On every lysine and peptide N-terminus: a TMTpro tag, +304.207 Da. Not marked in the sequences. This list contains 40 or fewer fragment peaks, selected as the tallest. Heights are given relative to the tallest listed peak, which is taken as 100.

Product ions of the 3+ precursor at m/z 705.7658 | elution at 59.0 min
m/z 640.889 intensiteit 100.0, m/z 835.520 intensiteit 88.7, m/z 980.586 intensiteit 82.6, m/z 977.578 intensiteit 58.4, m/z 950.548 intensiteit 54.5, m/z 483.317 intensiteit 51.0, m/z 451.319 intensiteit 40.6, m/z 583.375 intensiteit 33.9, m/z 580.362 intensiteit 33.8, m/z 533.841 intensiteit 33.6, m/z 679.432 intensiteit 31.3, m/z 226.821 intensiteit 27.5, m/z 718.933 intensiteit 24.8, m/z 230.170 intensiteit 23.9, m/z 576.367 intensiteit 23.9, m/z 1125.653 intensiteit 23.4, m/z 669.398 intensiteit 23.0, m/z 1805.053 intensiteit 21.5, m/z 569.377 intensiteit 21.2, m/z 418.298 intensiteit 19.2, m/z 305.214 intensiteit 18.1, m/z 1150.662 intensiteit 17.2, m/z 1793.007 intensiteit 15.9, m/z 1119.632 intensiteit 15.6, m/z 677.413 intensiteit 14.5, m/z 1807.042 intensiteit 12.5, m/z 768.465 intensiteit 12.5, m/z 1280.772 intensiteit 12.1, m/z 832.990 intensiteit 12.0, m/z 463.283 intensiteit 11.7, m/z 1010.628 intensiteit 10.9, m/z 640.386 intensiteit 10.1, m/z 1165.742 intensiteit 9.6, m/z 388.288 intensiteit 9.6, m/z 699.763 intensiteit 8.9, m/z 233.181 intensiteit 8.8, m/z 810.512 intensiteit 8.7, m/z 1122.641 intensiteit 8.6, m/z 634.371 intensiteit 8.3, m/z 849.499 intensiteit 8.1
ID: LKDTVNGVVEK at M+1 [90%]
PTMs: only the fixed ones
Monoisotopic mass: 2113.2928 Da
Matched intensity: 35%
Cleavages seen: 8 of 10
Matched peaks: 305.214 is cleaved tag, 418.298 is b1, 451.319 is y1, 483.317 is b3++, 533.841 is b4++, 580.362 is y2, 583.375 is b5++, 679.432 is y3, 699.763 is precursor-NH3+++, 835.520 is y5, 1165.742 is b5

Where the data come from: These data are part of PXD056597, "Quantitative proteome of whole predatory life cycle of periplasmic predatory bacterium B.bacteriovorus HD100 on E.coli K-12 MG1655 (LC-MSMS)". The sample analysed here came from Bdellovibrio bacteriovorus HD100. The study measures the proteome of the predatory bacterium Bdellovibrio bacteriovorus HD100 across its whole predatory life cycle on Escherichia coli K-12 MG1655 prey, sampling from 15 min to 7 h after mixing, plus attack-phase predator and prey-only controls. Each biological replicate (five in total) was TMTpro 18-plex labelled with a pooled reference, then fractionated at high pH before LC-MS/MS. Sample details: strain: HD100 and K-12 MG1655; material: cell pellet; genotype: wild type; medium: Ca/HEPES buffer. Proteolysis was carried out with trypsin. These spectra were measured on Orbitrap Fusion Lumos.